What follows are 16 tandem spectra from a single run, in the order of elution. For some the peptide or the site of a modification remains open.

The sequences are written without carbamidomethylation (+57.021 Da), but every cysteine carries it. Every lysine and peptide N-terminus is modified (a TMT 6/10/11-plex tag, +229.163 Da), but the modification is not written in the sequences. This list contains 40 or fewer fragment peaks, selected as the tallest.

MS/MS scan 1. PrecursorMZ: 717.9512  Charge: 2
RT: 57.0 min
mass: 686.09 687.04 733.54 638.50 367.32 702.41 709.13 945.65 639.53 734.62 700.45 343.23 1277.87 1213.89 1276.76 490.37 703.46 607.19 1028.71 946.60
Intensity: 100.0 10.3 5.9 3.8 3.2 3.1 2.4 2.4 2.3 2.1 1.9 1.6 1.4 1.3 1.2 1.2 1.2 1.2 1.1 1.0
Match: M[+15.9949]LRSNVLK
Posterior probability: 90%
Runners-up: n/a
Monoisotopic mass: 1433.8794 Da; Cleavages seen: 3 of 7; Organism: Synechococcus elongatus
What each peak is: 367.32 is b4^2, 490.37 is b2, 702.41 is y4, 703.46 is y4 iso1, 709.13 is precursor-H2O^2, 733.54 is b4, 734.62 is b4 iso1, 945.65 is y6, 946.60 is b6

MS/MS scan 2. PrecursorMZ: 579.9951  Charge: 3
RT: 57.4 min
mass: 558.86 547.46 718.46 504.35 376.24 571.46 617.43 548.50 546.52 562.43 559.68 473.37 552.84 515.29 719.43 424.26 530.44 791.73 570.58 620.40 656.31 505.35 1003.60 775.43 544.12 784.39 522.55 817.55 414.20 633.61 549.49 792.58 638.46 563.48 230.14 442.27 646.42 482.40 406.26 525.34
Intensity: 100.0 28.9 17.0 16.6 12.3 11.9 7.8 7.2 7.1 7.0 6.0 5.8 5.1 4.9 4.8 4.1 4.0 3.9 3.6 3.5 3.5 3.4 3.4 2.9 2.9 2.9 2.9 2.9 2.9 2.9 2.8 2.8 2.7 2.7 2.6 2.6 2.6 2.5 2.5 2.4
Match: RPGM[+15.9949]YIGSTGPK
Posterior probability: 90%
Runners-up: n/a
Monoisotopic mass: 1736.9649 Da; Cleavages seen: 5 of 11; Organism: Synechococcus elongatus
What each peak is: 376.24 is y1, 473.37 is y2, 482.40 is b6^2, 530.44 is y3, 633.61 is b10^2, 718.46 is y5, 719.43 is y5 iso1, 775.43 is y6

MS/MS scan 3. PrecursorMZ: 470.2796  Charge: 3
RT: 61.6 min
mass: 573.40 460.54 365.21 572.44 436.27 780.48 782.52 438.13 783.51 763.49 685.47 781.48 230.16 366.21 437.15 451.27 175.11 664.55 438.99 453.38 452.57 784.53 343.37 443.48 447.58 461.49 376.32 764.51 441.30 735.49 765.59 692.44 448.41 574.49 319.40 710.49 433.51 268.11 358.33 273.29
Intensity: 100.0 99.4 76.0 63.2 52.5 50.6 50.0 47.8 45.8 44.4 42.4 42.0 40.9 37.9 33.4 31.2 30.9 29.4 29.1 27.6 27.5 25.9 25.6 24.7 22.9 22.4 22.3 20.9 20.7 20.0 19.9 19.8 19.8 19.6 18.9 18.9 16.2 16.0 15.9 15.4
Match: ITQISGGM[+15.9949]K
Posterior probability: 90%
Runners-up: n/a
Monoisotopic mass: 1407.8161 Da; Cleavages seen: 4 of 8; Organism: Synechococcus elongatus
What each peak is: 319.40 is y4^2, 343.37 is b1 or b4^2, 358.33 is y1-H2O, 376.32 is y1, 572.44 is b3, 685.47 is b4

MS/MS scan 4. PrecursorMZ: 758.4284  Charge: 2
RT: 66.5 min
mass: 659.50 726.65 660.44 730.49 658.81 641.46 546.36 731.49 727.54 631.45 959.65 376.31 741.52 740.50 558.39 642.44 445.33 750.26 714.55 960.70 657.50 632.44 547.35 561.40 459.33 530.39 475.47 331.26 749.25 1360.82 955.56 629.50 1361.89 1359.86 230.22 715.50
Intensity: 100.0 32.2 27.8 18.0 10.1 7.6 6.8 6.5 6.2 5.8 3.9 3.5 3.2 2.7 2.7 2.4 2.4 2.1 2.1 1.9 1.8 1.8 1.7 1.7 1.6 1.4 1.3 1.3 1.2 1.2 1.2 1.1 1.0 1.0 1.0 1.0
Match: LAM[+15.9949]PGLNTLANR
Posterior probability: 90%
Runners-up: n/a
Monoisotopic mass: 1514.8442 Da; Cleavages seen: 1 of 11
What each peak is: 641.46 is b4-NH3, 642.44 is b4-NH3 iso1, 658.81 is b4, 750.26 is precursor-NH3^2

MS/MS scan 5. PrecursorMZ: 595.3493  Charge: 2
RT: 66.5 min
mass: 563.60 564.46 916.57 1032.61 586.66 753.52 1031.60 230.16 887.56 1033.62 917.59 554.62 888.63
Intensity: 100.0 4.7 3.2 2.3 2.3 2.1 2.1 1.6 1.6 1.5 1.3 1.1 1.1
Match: M[+15.9949]LINLGQR
Posterior probability: 60%
Runners-up: n/a
What each peak is: 887.56 is b6, 888.63 is b6 iso1

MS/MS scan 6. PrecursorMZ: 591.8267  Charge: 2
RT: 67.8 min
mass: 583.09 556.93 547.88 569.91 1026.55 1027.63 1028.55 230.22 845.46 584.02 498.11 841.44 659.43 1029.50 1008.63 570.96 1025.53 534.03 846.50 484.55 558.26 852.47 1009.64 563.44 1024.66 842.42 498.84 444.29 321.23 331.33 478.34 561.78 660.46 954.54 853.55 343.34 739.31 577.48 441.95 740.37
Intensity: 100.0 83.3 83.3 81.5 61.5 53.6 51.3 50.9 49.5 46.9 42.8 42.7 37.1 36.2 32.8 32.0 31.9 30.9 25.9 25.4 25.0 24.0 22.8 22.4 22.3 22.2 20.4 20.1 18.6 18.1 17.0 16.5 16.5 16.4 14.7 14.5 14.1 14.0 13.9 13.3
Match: TLNTWYR
Posterior probability: 99%
Runners-up: n/a
Monoisotopic mass: 1181.6396 Da; Cleavages seen: 6 of 6
What each peak is: 321.23 is y2-NH3, 331.33 is b1, 444.29 is b2, 558.26 is b3, 583.09 is precursor-H2O^2, 659.43 is b4, 660.46 is b4 iso1, 739.31 is y5, 845.46 is b5, 846.50 is b5 iso1, 852.47 is y6, 853.55 is y6 iso1, 1008.63 is b6, 1009.64 is b6 iso1

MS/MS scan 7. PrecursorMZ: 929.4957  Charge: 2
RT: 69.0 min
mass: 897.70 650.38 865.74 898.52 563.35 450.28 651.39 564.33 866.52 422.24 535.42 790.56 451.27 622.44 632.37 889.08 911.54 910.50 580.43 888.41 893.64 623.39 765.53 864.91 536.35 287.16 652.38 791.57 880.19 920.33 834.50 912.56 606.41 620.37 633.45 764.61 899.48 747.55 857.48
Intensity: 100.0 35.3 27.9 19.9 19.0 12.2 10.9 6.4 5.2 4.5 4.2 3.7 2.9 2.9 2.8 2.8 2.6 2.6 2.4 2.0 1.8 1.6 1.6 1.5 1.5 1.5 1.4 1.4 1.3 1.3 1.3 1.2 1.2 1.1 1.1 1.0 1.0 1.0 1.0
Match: EM[+15.9949]ASGLSM[+15.9949]PIGFK
Posterior probability: 90%
Runners-up: n/a
Monoisotopic mass: 1856.9782 Da; Cleavages seen: 2 of 12; Organism: Synechococcus elongatus
What each peak is: 563.35 is y3-NH3, 564.33 is y3-NH3 iso1, 580.43 is y3, 632.37 is y10-H2O^2, 790.56 is y5, 791.57 is y5 iso1

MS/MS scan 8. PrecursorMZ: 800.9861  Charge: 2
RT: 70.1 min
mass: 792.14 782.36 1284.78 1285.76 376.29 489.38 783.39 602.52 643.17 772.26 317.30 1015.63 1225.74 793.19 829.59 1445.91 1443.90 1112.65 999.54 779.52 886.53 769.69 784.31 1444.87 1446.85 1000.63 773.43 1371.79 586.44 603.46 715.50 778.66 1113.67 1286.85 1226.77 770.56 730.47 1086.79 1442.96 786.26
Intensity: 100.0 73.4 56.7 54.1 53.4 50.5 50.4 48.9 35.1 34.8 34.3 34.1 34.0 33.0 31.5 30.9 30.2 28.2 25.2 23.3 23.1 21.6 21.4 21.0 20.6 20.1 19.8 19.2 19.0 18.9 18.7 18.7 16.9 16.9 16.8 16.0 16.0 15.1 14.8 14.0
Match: SPTAGENILLK
Posterior probability: 99%
Runners-up: n/a
Monoisotopic mass: 1599.9602 Da; Cleavages seen: 8 of 10
What each peak is: 317.30 is b1, 376.29 is y1, 489.38 is y2, 586.44 is b4, 602.52 is y3, 603.46 is y3 iso1, 643.17 is y10^2, 715.50 is y4, 792.14 is precursor-H2O^2, 829.59 is y5, 886.53 is b7, 999.54 is b8, 1000.63 is b8 iso1, 1015.63 is y7, 1086.79 is y8, 1112.65 is b9, 1113.67 is b9 iso1, 1225.74 is b10, 1226.77 is b10 iso1, 1284.78 is y10, 1285.76 is y10 iso1

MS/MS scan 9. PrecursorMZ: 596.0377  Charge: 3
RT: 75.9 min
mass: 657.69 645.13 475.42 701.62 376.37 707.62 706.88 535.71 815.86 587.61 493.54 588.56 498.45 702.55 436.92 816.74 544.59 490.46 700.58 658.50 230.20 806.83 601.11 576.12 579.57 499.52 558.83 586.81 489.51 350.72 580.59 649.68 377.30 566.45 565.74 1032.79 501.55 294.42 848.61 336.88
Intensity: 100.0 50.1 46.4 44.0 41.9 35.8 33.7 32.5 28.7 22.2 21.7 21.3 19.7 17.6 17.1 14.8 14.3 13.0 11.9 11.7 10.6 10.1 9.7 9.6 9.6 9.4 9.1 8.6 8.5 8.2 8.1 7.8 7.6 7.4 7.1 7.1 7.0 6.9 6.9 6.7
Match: KLPGFGTEIPLR
Posterior probability: 99%
Runners-up: n/a
Monoisotopic mass: 1785.0918 Da; Cleavages seen: 6 of 11; Organism: Synechococcus elongatus
What each peak is: 294.42 is b1^2, 350.72 is b2^2, 498.45 is y4, 501.55 is b5^2, 587.61 is b1, 645.13 is b8^2, 700.58 is b2, 701.62 is b9^2, 806.83 is b11^2

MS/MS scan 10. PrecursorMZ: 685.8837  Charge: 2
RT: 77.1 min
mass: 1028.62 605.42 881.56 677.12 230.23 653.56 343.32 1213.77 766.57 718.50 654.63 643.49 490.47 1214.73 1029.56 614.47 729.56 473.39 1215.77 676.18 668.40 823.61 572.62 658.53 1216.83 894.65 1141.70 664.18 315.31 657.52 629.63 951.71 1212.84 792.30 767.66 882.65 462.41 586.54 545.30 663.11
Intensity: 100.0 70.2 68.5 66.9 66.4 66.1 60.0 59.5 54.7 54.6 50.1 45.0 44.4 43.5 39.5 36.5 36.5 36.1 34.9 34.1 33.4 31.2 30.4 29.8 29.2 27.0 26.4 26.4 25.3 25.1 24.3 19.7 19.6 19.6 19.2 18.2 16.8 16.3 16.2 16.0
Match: LFYIGAGTSGR
Posterior probability: 99%
Runners-up: n/a
Monoisotopic mass: 1369.7557 Da; Cleavages seen: 7 of 10; Organism: Synechococcus elongatus
What each peak is: 315.31 is a1, 343.32 is b1, 462.41 is a2, 490.47 is b2, 605.42 is y7, 653.56 is b3, 677.12 is precursor-H2O^2, 718.50 is y8, 766.57 is b4, 767.66 is b4 iso1, 823.61 is b5, 881.56 is y9, 882.65 is y9 iso1, 894.65 is b6, 951.71 is b7, 1028.62 is y10, 1029.56 is y10 iso1

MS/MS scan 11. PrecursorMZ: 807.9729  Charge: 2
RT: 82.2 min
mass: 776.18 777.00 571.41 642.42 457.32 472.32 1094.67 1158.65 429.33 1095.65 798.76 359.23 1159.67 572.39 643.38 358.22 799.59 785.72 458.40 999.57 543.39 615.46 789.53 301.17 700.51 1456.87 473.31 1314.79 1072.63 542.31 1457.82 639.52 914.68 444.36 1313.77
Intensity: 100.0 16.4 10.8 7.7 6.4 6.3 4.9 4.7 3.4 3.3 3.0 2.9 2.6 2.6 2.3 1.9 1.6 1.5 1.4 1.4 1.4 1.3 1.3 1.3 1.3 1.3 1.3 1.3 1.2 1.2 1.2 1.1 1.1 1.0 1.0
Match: AGVPIM[+15.9949]TALEIVR
Posterior probability: 90%
Runners-up: n/a
Monoisotopic mass: 1613.9378 Da; Cleavages seen: 3 of 12
What each peak is: 301.17 is b1, 358.22 is b2, 429.33 is a3, 457.32 is b3, 458.40 is b3 iso1, 1158.65 is y10, 1159.67 is y10 iso1

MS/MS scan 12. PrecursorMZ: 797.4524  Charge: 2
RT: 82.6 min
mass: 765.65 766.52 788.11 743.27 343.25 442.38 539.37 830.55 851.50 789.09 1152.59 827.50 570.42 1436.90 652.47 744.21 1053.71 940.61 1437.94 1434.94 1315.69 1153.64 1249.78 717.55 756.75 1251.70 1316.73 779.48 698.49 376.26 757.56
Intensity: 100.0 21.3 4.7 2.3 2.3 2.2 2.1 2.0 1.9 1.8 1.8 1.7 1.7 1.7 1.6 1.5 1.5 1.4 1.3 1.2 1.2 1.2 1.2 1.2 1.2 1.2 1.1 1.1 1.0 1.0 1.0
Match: LVQFITGM[+15.9949]GNIR
Posterior probability: 90%
Runners-up: n/a
Monoisotopic mass: 1592.8911 Da; Cleavages seen: 3 of 11
What each peak is: 343.25 is b1, 442.38 is b2, 570.42 is b3

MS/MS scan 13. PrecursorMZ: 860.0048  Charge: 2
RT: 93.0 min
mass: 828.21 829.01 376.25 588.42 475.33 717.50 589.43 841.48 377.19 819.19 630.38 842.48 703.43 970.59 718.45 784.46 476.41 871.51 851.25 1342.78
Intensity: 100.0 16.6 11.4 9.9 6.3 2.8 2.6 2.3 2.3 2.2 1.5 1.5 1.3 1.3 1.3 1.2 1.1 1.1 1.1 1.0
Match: M[+15.9949]GTTLVAILLQGTR
Posterior probability: 60%
Runners-up: n/a
What each peak is: none made

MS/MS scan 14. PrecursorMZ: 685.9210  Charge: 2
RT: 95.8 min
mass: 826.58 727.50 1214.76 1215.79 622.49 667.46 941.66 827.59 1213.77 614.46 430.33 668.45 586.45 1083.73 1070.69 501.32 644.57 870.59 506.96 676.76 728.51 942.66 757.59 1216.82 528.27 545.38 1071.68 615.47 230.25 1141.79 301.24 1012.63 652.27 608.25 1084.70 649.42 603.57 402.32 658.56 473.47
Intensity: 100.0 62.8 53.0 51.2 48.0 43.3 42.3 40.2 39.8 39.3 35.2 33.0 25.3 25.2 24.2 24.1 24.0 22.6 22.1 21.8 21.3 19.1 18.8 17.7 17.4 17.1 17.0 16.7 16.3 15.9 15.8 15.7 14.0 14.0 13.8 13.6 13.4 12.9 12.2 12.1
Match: AEALLVWALR
Posterior probability: 99%
Runners-up: n/a
Monoisotopic mass: 1369.8285 Da; Cleavages seen: 8 of 9
What each peak is: 301.24 is b1, 402.32 is a2, 430.33 is b2, 473.47 is a3, 501.32 is b3, 528.27 is y4-NH3, 545.38 is y4, 586.45 is a4, 614.46 is b4, 615.47 is b4 iso1, 644.57 is y5, 727.50 is b5, 728.51 is b5 iso1, 757.59 is y6, 826.58 is b6, 827.59 is b6 iso1, 870.59 is y7, 941.66 is y8, 942.66 is y8 iso1, 1012.63 is b7, 1070.69 is y9, 1071.68 is y9 iso1, 1083.73 is b8, 1084.70 is b8 iso1

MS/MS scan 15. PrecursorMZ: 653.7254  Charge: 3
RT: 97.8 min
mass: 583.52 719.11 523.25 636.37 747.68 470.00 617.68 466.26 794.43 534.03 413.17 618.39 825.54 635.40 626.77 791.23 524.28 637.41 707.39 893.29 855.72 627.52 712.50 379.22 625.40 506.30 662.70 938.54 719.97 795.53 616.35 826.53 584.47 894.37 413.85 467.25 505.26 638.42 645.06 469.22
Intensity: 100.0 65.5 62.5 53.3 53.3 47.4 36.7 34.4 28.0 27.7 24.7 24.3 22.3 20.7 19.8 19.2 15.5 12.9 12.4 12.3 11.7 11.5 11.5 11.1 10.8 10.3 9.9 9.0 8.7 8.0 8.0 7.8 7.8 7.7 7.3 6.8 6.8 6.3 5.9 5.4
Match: AALINILQVSAIGSFGR
Posterior probability: 99%
Runners-up: n/a
Monoisotopic mass: 1958.1516 Da; Cleavages seen: 11 of 16; Organism: Synechococcus elongatus
What each peak is: 379.22 is y3, 466.26 is y4, 470.00 is b7^2, 505.26 is y5-H2O, 506.30 is y5-NH3, 523.25 is y5, 524.28 is y5 iso1, 534.03 is b8^2, 583.52 is b9^2, 626.77 is b10^2, 636.37 is y6, 637.41 is y6 iso1, 662.70 is b11^2, 707.39 is y7, 712.50 is b5, 719.11 is b12^2, 747.68 is b13^2, 791.23 is b14^2, 794.43 is y8, 795.53 is y8 iso1, 825.54 is b6, 826.53 is b6 iso1, 855.72 is b15-H2O^2, 893.29 is b16^2, 938.54 is b7

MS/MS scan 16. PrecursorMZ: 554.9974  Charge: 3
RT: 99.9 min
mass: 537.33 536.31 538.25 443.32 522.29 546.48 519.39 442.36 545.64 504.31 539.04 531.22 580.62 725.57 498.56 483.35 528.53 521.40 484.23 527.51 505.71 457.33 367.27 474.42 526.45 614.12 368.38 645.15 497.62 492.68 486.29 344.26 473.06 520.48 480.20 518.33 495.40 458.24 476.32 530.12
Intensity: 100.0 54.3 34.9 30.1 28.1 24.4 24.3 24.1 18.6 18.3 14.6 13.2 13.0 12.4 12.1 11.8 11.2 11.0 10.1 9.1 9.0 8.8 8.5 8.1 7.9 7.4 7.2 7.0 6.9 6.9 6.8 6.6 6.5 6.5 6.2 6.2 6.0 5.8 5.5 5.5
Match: GLTLWFLVESIR
Posterior probability: 60%
Runners-up: n/a
What each peak is: 474.42 is b6^2, 483.35 is b3-H2O, 486.29 is y4-H2O, 504.31 is y4, 531.22 is b7^2, 580.62 is b8^2

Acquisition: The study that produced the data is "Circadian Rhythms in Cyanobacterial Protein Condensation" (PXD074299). The sample was prepared from Synechococcus elongatus PCC 7942 = FACHB-805. Pellet and supernatant proteins chloroform-methanol extracted, trypsin digested, TMT labelled and fractionated; nano C18 Reprosil column, 180 min ACN gradient, Orbitrap Fusion Lumos DDA top20 HCD. Sample conditions: strain: PCC 7942; time: dusk; extract: insoluble pellet fraction. The digesting enzyme was trypsin. How were the spectra acquired? On Orbitrap Fusion Lumos, using CID. Fragment masses are of low resolution, good to about 0.5 m/z.